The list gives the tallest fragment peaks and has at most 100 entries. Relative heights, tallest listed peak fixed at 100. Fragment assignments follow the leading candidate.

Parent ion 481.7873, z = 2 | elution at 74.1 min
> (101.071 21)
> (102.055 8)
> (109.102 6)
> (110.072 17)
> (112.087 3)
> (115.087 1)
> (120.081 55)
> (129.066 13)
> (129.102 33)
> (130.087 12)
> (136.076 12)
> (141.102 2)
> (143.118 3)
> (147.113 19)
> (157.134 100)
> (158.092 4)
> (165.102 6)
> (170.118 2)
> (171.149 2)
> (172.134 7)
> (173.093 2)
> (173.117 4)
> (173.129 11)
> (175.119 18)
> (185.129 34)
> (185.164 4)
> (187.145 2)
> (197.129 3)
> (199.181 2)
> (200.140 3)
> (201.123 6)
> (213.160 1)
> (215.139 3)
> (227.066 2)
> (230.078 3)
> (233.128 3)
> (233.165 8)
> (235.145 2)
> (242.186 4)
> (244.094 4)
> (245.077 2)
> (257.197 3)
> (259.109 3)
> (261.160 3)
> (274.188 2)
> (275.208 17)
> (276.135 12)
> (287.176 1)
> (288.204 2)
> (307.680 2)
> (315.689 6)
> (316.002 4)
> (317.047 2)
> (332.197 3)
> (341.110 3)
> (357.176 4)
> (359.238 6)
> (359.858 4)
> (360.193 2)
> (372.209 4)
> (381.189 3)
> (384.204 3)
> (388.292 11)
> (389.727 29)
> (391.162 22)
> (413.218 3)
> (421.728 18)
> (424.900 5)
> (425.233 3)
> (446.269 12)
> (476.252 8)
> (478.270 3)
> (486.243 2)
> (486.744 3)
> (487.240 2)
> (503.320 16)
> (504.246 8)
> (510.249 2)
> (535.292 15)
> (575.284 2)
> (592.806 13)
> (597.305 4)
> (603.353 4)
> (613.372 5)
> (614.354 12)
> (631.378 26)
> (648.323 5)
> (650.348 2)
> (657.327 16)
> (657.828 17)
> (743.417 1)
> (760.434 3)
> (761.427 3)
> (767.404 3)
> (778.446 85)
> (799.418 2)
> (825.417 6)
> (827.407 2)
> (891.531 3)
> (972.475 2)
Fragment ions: y1 147.113, y2 275.208, y3 388.292, y4 503.320, y5 631.378, y6 778.446, y6^2 389.727, y7 891.531, y7^2 446.269, b2 185.129, b3 332.197, b5 575.284, y1-H2O 129.102, y1-NH3 130.087, y2-H2O 257.197, y5-H2O 613.372, y5-NH3 614.354, y5-NH3^2 307.680, y6-H2O 760.434, y6-NH3 761.427, a2 157.134, internal-LF-CO 233.165, internal-IK 242.186, internal-QD 244.094, internal-LF 261.160, internal-FQ 276.135, internal-QDI 357.176, internal-FQD 391.162, internal-LFQD 504.246, Q immonium 101.071, F immonium 120.081
Candidate: ALFQDIKK [very strong]
PTMs: none | Monoisotopic mass: 961.5597 Da | Error: +0.4 ppm | Matched intensity: 62% | Backbone bonds with an ion: 7 of 7 | Protein match: Ferritin light chain (FTL, P02792) | Species: Homo sapiens | Order taken from the database: none

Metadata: The sample under study is from Homo sapiens. Experimental condition: method: Q Exactive, LC-MS/MS. Cleaved with trypsin. Fragmentation: HCD.